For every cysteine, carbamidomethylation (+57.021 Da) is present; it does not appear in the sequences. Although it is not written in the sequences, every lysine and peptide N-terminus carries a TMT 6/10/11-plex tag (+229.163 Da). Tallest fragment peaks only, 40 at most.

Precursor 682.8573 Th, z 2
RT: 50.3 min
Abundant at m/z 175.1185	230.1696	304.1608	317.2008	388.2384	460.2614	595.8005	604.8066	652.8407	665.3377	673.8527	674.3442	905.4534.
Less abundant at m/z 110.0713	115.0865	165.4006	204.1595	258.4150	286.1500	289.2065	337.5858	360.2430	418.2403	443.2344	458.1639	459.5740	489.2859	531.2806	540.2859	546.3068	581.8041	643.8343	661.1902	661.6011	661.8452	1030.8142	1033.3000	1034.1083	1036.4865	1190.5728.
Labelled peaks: y1 (175.1185); y2 (304.1608); y3 (460.2614); b1 (317.2008); b2 (388.2384); b3 (489.2859); b4 (546.3068); b7 (905.4534); b8 2+ (531.2806); b9 2+ (595.8005); y2-H2O (286.1500); y3-NH3 (443.2344); a1 (289.2065); a2 (360.2430); p-H2O 2+ (673.8527); p-NH3 2+ (674.3442); cleaved tag (230.1696)
Match: SATGPFDRER
Match confidence: 99%
PTMs: only the fixed ones | Molecular formula: C55[13C]4H94N17[15N]O19 | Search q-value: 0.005 | Source protein: Tropomodulin-3 (Tmod3, Q9JHJ0) | Protein positions: 59-68 | Precursor neutral mass: 1363.700 Da | Stretches of unproven order: P5-D7

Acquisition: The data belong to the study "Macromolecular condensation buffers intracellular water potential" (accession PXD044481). The origin of the sample is Mus musculus. Primary mouse lung fibroblasts were adapted for two weeks to different temperatures and medium osmolarities to study proteome and phosphoproteome adaptation to changes in water potential. Ten samples (five conditions in duplicate) were TMT-labelled, pooled and fractionated. The sample: material: primary lung fibroblasts; tmt channels: control, hypoosmotic, hyperosmotic, low temperature, high temperature (duplicates) mixed in one run. enzyme=trypsin. The measurements used Q Exactive as the mass spectrometer and HCD for fragmentation.